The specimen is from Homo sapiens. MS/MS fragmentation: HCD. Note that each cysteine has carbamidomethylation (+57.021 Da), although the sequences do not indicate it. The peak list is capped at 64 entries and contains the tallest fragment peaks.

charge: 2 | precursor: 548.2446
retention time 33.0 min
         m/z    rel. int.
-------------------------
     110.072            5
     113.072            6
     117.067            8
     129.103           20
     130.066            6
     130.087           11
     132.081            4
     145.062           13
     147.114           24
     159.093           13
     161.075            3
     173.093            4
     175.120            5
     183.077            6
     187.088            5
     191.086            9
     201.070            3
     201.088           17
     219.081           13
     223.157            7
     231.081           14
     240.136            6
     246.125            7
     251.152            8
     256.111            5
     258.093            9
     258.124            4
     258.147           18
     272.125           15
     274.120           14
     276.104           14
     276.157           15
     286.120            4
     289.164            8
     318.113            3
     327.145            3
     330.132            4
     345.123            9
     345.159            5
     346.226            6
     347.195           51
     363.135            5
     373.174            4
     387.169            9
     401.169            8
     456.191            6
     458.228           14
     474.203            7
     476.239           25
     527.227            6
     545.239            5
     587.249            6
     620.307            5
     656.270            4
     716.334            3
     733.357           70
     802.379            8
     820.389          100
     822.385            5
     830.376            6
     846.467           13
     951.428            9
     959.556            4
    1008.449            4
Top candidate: SGMSWAEAEK
Probability correct: 99%
Explained intensity: 79%; Taxon: Homo sapiens; Residues whose order the peaks leave open: W5-A6
Labelled peaks:
mz,ion
147.114,y1
276.157,y2
347.195,y3
476.239,y4
733.357,y6
820.389,y7
951.428,y8
1008.449,y9
145.062,b2
276.104,b3
363.135,b4
129.103,y1-H2O
130.087,y1-NH3
258.147,y2-H2O
458.228,y4-H2O
716.334,y6-NH3
802.379,y7-H2O
258.093,b3-H2O
345.123,b4-H2O
117.067,a2
173.093,int. AE-CO
183.077,int. AE-H2O
191.086,int. MS-CO
201.070,int. MS-H2O
201.088,int. AE
219.081,int. MS
246.125,int. SW-CO
256.111,int. SW-H2O
258.124,int. WA
272.125,int. AEA
274.120,int. SW
327.145,int. SWA-H2O
330.132,int. EAE
345.159,int. SWA
387.169,int. WAE
401.169,int. AEAE
474.203,int. SWAE
159.093,immonium W